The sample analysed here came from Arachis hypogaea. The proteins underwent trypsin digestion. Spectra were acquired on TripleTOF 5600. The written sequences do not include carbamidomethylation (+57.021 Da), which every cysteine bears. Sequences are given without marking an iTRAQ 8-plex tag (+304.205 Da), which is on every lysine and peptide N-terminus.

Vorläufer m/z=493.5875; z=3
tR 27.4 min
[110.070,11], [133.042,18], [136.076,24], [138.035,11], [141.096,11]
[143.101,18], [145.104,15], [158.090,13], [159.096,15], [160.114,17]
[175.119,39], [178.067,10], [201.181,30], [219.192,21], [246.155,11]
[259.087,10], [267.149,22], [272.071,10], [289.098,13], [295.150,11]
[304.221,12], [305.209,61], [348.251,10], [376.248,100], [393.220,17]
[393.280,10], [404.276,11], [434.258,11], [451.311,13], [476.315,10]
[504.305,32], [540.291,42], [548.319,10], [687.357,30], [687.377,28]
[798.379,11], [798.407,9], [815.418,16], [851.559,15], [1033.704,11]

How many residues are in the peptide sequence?
Length: 9 residues.

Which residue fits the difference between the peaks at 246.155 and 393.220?
For a gap of 147.065, the match is phenylalanine (F), with residue mass 147.068.

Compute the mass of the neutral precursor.
Neutral mass: 1477.741 Da; formula: (m/z − 1.00728) × 3.

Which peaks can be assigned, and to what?
ion	m/z
y1	175.119
y2	246.155
y3	393.220
y4	540.291
y5	687.357
y6	815.418
b1	376.248
b2	504.305
y1-17	158.090
a1	348.251
a2	476.315
internal QC	289.098
immonium C(cam)	133.042
tag ion	305.209

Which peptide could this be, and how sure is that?
AQCQFFFAR, probability 0.99